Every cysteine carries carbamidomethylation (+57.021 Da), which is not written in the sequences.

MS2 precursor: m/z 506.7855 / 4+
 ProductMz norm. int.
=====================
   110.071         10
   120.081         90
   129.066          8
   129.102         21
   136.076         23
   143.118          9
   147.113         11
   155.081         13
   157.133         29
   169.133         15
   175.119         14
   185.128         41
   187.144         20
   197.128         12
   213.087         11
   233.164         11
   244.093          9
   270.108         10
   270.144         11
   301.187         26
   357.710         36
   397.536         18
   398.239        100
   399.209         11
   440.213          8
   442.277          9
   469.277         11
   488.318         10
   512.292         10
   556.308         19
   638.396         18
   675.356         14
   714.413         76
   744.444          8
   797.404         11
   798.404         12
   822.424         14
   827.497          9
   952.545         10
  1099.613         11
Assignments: y1 = 147.113, y3 = 301.187, y4 = 398.239, y5 = 469.277, y6 = 556.308, b2 = 244.093, b9 = 952.545, b10 = 1099.613, y1-H2O = 129.102, y6-NH3²⁺ = 270.144, b4-H2O = 440.213, imm F = 120.081
Call: ENITKPVVAFIAGQSAPPGK, 0.90
Modifications: none | Precursor error: +1.3 ppm | Cleavages seen: 8 of 19

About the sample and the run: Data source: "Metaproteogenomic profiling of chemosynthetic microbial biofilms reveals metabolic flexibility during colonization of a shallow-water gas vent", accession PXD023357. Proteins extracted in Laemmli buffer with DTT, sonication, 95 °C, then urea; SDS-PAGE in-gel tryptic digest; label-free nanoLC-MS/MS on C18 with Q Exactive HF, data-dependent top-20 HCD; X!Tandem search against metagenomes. Sample conditions: organism: microbial mat metagenome (Epsilon- and Gammaproteobacteria); material: filamentous microbial biofilm; setting: shallow-water marine gas vent, about 3 m depth; extract: total protein, Laemmli buffer and urea, in-gel trypsin digest; method: label-free nanoLC-MS/MS, C18, Q Exactive HF, data-dependent acquisition. Proteins were cut into peptides with trypsin.